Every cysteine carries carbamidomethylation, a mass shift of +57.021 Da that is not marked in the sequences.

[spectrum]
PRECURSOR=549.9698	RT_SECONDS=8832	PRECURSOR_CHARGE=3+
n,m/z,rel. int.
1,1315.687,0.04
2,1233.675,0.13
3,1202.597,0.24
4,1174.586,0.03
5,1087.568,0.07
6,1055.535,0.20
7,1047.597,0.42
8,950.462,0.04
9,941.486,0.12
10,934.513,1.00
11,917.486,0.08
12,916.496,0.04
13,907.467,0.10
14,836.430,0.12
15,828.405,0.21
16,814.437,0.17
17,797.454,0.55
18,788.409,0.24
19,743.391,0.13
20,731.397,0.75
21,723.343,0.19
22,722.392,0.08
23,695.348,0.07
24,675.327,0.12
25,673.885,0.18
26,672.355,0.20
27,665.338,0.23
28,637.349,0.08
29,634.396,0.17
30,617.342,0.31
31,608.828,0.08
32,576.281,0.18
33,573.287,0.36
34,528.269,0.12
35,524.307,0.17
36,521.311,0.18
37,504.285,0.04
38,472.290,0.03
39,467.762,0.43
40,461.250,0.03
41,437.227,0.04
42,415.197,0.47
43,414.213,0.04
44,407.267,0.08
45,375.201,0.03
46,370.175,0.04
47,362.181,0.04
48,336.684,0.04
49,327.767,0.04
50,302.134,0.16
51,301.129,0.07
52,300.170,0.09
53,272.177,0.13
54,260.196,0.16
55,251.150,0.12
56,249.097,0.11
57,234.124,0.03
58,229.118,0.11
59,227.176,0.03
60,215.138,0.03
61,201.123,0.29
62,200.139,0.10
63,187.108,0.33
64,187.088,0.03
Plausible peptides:
  SVDLWIHYINFLK - 99%
Error: +3.3 ppm
Intensity explained: 63%
Bond coverage: 10 of 12
Species: Homo sapiens
Neutral mass: 1646.888 Da
Fragment annotation:
187.108: b2
201.123: internal-DL-CO
229.118: internal-DL
251.150: internal-IH
260.196: y2
272.177: internal-LW-CO
300.170: internal-LW
301.129: internal-HY
302.134: b3
375.201: internal-INF
407.267: y3
414.213: internal-IHY
415.197: internal-DLW
437.227: internal-WIH
467.762: y7²⁺
504.285: y4-NH3
521.311: y4
524.307: y8²⁺
608.828: y9-NH3²⁺
617.342: y9²⁺
634.396: y5
673.885: y10²⁺
722.392: y11-H2O²⁺
731.397: y11²⁺
797.454: y6
917.486: y7-NH3
934.513: y7
1047.597: y8
1233.675: y9

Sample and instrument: Taxonomy: Homo sapiens. Experimental condition: run type: fraction series; material: cell lysate tryptic digest; method: 2D SCX-RP UHPLC-MS/MS, long gradients; fraction: SCX 100 mM salt step. Precursor fragmentation: HCD.